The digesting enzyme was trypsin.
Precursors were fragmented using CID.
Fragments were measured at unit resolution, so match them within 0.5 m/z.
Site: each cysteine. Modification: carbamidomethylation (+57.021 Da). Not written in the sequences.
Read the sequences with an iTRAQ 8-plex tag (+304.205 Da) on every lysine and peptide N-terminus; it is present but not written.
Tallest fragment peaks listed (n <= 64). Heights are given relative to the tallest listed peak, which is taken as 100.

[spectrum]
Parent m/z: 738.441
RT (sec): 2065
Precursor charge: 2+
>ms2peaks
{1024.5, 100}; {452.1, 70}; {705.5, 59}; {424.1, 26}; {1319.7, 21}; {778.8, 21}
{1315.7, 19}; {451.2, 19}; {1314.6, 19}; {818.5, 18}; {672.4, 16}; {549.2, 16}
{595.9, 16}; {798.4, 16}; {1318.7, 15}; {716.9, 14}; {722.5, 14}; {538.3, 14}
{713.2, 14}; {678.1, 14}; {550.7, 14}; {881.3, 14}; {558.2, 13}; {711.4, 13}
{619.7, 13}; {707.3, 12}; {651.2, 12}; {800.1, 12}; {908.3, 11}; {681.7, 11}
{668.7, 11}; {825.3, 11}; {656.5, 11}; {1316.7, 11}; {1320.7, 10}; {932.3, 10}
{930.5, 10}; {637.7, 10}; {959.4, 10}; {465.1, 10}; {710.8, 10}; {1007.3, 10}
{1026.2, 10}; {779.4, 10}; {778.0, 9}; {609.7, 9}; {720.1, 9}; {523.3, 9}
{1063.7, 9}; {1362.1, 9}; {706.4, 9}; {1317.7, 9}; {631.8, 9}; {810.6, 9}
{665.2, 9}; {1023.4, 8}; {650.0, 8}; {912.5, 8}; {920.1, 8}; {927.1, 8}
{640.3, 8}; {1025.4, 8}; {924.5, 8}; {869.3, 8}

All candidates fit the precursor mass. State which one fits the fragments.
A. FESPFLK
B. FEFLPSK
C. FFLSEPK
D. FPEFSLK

Answer D: FPEFSLK. The b and y ion matches total 7 for A, 5 for B, 4 for C and 10 for D.

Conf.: 0.99
Annotated peaks: a(1) = 424.1, y(1) = 451.2, b(1) = 452.1, b(2) = 549.2, b(3) = 678.1, y(4) = 798.4, b(4) = 825.3, b(5) = 912.5, y(6) = 1024.5